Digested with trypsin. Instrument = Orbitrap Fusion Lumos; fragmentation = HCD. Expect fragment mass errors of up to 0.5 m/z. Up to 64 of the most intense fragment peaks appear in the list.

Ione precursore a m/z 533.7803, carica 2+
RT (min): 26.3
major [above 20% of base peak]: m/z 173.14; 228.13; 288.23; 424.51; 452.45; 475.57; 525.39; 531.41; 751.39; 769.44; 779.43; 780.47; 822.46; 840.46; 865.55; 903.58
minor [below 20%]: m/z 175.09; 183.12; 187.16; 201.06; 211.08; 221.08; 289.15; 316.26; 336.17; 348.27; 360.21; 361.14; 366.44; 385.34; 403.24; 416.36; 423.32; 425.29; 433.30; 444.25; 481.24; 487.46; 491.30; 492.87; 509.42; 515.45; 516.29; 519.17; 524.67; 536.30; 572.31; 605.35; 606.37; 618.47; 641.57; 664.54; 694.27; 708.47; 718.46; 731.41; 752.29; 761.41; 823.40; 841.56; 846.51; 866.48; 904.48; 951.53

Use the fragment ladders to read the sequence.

The precursor m/z of 533.7803 at charge 2+ translates to a neutral mass of 1065.546 Da.

Stepping through the y ions from the C-terminus, beginning from water plus a proton (19.018):
y1 175.09: +156.07 = R
y2 288.23: +113.14 = L/I
y3 403.24: +115.01 = D
y4 531.41: +128.17 = K/Q
y6 731.41: +200.00 = a gap that fits A + E, or C + P, or L/I + S, or T + V (order open)
y7 846.51: +115.10 = D
y8 903.58: +57.07 = G
Delta (MH+ - last y): 162.97 = Y

We read the b series from the N-terminus, starting from a proton (1.007):
b2 221.08: +220.07 = a gap that fits G + Y (order open)
b3 336.17: +115.09 = D
b5 536.30: +200.13 = a gap that fits A + E, or C + P, or L/I + S, or T + V (order open)
b7 779.43: +243.13 = a gap that fits D + K/Q, or E + N, or G + W, or R + S (order open)
Subtract the last b ion from the whole peptide (MH+, less water): 269.11 = a gap that fits L/I + R (order open)

That gives YGD[200.13](K/Q)DLR; these steps do not settle the rest. Each L may be isoleucine.

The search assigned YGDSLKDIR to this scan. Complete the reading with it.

200.13 Da is SL, whose residues add up to 200.116.
Peptide mass: 1065.545 Da (calculated).

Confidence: 0.99
Fragment annotation:
- y1, 175.09
- y2, 288.23
- y3, 403.24
- y4, 531.41
- y6, 731.41
- y6(2+), 366.44
- y7, 846.51
- y8, 903.58
- y8(2+), 452.45
- b2, 221.08
- b3, 336.17
- b5, 536.30
- b7, 779.43
- y3-H2O, 385.34
- b7-H2O, 761.41
- b7 M+1, 780.47
- y8 M+1, 904.48